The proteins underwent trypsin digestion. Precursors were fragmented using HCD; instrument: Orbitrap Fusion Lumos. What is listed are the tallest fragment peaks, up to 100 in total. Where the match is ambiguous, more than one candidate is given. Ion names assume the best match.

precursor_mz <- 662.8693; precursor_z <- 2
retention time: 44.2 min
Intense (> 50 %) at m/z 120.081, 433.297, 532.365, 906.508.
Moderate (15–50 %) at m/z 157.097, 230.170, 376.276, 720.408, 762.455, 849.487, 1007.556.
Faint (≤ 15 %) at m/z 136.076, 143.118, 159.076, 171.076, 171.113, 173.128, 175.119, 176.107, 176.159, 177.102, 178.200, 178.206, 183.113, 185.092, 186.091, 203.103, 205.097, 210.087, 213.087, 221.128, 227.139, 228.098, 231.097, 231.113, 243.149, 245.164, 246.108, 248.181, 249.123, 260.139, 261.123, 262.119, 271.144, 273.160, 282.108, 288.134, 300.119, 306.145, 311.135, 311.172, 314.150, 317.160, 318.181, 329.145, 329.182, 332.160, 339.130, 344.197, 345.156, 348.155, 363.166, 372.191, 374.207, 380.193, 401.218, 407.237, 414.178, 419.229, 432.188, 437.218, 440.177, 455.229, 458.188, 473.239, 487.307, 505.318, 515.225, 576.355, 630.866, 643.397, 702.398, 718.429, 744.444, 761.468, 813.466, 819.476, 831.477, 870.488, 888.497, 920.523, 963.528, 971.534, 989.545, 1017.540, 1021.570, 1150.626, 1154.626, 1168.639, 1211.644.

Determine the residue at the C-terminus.
K (lysine).

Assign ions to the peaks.
376.276 -> y1, 433.297 -> y2, 532.365 -> y3, 762.455 -> y5, 849.487 -> y6, 906.508 -> y7, 1007.556 -> y8, 1154.626 -> y9, 1211.644 -> y10, 171.113 -> b2, 318.181 -> b3, 419.229 -> b4, 643.397 -> y4-H2O, 744.444 -> y5-H2O, 831.477 -> y6-H2O, 888.497 -> y7-H2O, 989.545 -> y8-H2O, 401.218 -> b4-H2O, 143.118 -> a2, 157.097 -> internal VG, 159.076 -> internal TG, 177.102 -> internal GF-CO, 203.103 -> internal TE-CO, 205.097 -> internal GF, 213.087 -> internal TE-H2O, 221.128 -> internal FT-CO, 228.098 -> internal TGS-H2O, 231.097 -> internal TE, 231.113 -> internal FT-H2O, 246.108 -> internal TGS, 249.123 -> internal FT, 288.134 -> internal GFT-H2O, 306.145 -> internal GFT, 363.166 -> internal GFTG, 120.081 -> F immonium, 230.170 -> tag ion

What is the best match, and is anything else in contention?
IGFTGSTEVGK(+229.16) (very high, 99%)